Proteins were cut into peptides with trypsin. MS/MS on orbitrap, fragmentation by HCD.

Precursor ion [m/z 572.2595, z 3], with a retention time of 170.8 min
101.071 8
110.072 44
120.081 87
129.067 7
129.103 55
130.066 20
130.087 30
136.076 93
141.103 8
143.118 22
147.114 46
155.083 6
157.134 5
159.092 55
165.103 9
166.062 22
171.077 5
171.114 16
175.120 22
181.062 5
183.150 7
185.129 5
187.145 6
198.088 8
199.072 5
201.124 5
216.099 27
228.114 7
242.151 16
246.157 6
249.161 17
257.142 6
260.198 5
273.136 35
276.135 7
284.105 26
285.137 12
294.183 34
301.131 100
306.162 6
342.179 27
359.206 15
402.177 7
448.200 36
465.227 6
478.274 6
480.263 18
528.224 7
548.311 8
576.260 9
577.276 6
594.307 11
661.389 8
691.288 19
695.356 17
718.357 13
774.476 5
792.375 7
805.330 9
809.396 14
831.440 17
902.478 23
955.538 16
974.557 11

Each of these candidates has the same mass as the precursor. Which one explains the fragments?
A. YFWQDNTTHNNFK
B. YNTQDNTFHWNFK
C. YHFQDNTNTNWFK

C, peptide YHFQDNTNTNWFK.

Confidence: very strong
Fragment assignments:
147.114	y1 +K
294.183	y2 +F
480.263	y3 +W
594.307	y4 +N
695.356	y5 +T
809.396	y6 +N
301.131	b2 +YH
448.200	b3 +F
576.260	b4 +Q
691.288	b5 +D
805.330	b6 +N
129.103	y1-H2O
130.087	y1-NH3
577.276	y4-NH3
792.375	y6-NH3
273.136	a2
198.088	internal NT-H2O
216.099	internal NT
257.142	internal HF-CO
276.135	internal FQ
285.137	internal HF
402.177	internal TNW
528.224	internal HFQD
101.071	immonium Q
110.072	immonium H
120.081	immonium F
136.076	immonium Y
159.092	immonium W
Likely also present: AVAELISSNLK [z=2] - b2 171.114, b3 242.151, y2 260.198, y5 548.311, y6 661.389, y7 774.476, y9 974.557